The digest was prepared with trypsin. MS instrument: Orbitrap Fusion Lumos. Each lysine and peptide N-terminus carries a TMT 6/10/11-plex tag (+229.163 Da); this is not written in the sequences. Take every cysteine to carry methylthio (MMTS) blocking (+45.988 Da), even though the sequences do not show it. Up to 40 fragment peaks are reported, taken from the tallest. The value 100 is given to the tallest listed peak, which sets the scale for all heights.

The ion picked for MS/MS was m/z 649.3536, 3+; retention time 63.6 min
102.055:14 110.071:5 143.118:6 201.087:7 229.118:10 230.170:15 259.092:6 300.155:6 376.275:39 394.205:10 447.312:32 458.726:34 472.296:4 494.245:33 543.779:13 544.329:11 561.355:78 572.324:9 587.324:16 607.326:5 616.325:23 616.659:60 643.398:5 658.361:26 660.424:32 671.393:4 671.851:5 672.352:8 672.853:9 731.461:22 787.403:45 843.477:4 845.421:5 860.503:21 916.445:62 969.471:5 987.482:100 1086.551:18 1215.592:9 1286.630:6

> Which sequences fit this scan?
  LQ[Deamidated]DAEEAVEAVNAK	near certain

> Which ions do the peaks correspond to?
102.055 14 imm(E)
110.071 5 unassigned
143.118 6 unassigned
201.087 7 internal AE
229.118 10 internal VE
230.170 15 whole tag
259.092 6 internal EE
300.155 6 internal EAV
376.275 39 y1
394.205 10 unassigned
447.312 32 y2
458.726 34 unassigned
472.296 4 b2
494.245 33 unassigned
543.779 13 unassigned
544.329 11 y3-17
561.355 78 y3
572.324 9 unassigned
587.324 16 b3
607.326 5 unassigned
616.325 23 unassigned
616.659 60 unassigned
643.398 5 y4-17
658.361 26 b4
660.424 32 y4
671.393 4 unassigned
671.851 5 y11-17(2+)
672.352 8 y11-17(2+) 13C
672.853 9 y11-17(2+) 13C2
731.461 22 y5
787.403 45 b5
843.477 4 y6-17
845.421 5 unassigned
860.503 21 y6
916.445 62 b6
969.471 5 b7-18
987.482 100 b7
1086.551 18 b8
1215.592 9 b9
1286.630 6 b10